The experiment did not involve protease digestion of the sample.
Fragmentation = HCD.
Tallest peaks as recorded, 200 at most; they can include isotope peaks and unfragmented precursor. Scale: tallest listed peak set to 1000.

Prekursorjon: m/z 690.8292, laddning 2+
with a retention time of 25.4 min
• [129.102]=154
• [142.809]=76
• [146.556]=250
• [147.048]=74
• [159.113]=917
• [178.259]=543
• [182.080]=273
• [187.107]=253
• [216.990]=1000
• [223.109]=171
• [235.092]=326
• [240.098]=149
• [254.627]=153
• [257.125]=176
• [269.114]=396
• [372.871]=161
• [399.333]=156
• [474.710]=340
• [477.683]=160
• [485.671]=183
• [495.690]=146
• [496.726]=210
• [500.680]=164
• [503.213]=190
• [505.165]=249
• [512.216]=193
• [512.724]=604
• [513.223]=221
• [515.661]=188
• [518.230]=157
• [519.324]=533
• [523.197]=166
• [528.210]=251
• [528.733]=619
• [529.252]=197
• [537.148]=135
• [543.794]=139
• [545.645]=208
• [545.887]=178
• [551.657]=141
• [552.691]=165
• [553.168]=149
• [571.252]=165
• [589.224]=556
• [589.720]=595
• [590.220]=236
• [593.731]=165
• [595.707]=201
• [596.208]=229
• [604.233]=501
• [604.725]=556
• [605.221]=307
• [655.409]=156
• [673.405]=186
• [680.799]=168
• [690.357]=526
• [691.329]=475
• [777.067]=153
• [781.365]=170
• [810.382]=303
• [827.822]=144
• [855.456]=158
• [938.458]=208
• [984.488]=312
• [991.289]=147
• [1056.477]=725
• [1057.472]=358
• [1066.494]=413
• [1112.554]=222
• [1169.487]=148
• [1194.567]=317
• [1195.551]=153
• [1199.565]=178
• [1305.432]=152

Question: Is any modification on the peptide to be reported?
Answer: No, nothing to report.

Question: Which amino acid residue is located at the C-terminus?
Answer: Tyrosine, written Y.

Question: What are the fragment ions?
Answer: 182.080 (y(1) +Y), 269.114 (y(2) +S), 810.382 (y(6)), 1066.494 (y(8) +QQ), 1194.567 (y(9) +Q), 187.107 (b(2) +SV), 855.456 (b(7)), 984.488 (b(8) +E), 1112.554 (b(9) +Q), 1199.565 (b(10) +S), 159.113 (a(2))

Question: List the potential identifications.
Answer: SVQQQRQEQSY
Match confidence: near certain

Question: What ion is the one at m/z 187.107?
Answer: That peak, m/z 187.107, is b(2): the first 2 residues (SV), charge 1+.

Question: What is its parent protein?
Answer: Perilipin-3 (PLIN3, O60664), residues 225 to 235.